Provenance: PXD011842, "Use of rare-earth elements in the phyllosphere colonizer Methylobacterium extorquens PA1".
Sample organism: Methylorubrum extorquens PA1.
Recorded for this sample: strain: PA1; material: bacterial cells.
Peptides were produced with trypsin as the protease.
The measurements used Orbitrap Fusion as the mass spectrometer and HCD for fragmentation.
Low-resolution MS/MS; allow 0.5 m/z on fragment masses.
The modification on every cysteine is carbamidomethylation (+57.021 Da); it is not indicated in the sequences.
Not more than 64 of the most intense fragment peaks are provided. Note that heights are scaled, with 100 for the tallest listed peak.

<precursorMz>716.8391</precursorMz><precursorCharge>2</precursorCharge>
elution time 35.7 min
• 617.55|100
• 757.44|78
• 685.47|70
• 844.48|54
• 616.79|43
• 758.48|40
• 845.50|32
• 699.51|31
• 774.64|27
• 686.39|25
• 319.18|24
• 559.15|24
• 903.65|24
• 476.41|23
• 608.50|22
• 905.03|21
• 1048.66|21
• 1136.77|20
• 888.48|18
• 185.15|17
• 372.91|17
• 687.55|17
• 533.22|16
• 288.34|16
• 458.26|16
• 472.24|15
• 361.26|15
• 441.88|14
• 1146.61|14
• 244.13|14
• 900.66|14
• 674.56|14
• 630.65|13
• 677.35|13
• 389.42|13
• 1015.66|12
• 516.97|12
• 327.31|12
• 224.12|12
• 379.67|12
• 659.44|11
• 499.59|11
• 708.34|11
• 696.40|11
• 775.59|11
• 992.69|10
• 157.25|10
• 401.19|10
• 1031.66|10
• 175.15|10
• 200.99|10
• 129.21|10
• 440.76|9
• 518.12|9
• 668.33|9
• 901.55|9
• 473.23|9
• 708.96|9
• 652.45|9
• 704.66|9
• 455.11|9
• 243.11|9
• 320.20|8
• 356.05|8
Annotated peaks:
y1 175.15
y4 472.24
y5 559.15
y7 757.44
y8 844.48
y10 1048.66
y12++ 616.79
b2 200.99
y1-H2O 157.25
y7 13C 758.48
y8 13C 845.50
Likeliest peptide: AEPSGFSPTSPEAR 99%
Chemical formula: C61H93N17O23
Error: +0.4 ppm
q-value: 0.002
Precursor neutral mass: 1431.664 Da
Order not shown by the fragments: A1-E2, P3-S4, G5-F6, P8-T9, P11-A13